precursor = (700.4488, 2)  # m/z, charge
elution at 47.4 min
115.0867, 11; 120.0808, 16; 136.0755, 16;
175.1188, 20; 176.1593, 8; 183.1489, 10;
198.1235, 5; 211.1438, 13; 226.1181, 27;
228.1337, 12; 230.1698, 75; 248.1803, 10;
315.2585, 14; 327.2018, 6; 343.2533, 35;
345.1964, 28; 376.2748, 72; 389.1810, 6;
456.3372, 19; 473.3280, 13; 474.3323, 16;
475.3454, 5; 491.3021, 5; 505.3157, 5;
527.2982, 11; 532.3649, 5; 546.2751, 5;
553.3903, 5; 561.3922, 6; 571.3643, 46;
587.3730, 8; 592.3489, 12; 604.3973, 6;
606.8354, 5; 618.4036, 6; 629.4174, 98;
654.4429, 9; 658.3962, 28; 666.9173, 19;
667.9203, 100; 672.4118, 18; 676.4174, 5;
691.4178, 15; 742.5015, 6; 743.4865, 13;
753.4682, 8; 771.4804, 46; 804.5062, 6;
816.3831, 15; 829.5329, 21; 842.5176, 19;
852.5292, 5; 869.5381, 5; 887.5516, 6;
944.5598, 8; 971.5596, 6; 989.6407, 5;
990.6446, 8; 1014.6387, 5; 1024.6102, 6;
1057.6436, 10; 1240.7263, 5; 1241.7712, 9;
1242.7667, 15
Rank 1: (tmt)-LLDSIPGVK(tmt)
Confidence: high
Modified residues: a TMT 6/10/11-plex tag on the N-terminus and a TMT 6/10/11-plex tag on K9
Elemental formula: C59[13C]8H116N12[15N]2O17
Mass error: -1.5 ppm
Explained intensity: 47%
Neutral mass: 1398.883 Da
Order not fixed by the main ion series: none
Matched peaks: 376.2748 (y1), 475.3454 (y2), 532.3649 (y3), 629.4174 (y4), 742.5015 (y5), 829.5329 (y6), 944.5598 (y7), 1057.6436 (y8), 343.2533 (b1), 456.3372 (b2), 571.3643 (b3), 658.3962 (b4), 771.4804 (b5), 753.4682 (b5-H2O), 315.2585 (a1), 743.4865 (a5), 230.1698 (intact tag)

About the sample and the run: Source organism: Oceanidesulfovibrio marinus. The sample: run type: fraction series; strain: CS1; material: cells. Proteins were subjected to digestion with trypsin. Instrument: Q Exactive Plus; fragmentation: HCD.